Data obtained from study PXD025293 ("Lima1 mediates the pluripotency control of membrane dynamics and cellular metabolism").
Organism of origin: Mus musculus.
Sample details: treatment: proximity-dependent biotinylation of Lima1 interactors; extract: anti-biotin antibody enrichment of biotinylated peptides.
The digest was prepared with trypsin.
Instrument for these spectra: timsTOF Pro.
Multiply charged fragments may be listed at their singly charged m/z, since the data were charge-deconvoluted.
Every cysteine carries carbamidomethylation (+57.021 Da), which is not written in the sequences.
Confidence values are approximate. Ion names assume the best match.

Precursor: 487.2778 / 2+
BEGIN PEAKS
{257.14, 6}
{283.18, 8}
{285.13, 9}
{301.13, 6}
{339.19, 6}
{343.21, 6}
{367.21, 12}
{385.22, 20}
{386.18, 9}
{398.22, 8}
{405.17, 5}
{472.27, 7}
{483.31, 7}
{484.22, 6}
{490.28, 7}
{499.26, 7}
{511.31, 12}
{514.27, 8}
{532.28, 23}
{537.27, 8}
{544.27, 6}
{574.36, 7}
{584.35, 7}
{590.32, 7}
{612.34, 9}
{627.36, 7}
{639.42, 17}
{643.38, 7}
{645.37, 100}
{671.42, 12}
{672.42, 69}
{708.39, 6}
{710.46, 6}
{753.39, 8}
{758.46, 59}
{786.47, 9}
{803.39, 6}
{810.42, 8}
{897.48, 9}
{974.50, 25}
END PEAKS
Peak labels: 385.22 y3 | 532.28 y4 | 645.37 y5 | 758.46 y6 | 367.21 y3-18 | 514.27 y4-18 | 627.36 y5-18 | 708.39 b6-18 | 810.42 b7-17 | 285.13 internal-FH | 386.18 internal-FHT | 398.22 internal-IFH | 499.26 internal-IFHT | 511.31 internal-IIFH
Likeliest peptide: NTIIFHTK (0.99)
PTMs: none; Elemental formula: C45H72N12O12; Theoretical neutral mass: 972.5393 Da; Intensity explained: 51%; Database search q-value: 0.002; Measured neutral mass: 972.541 Da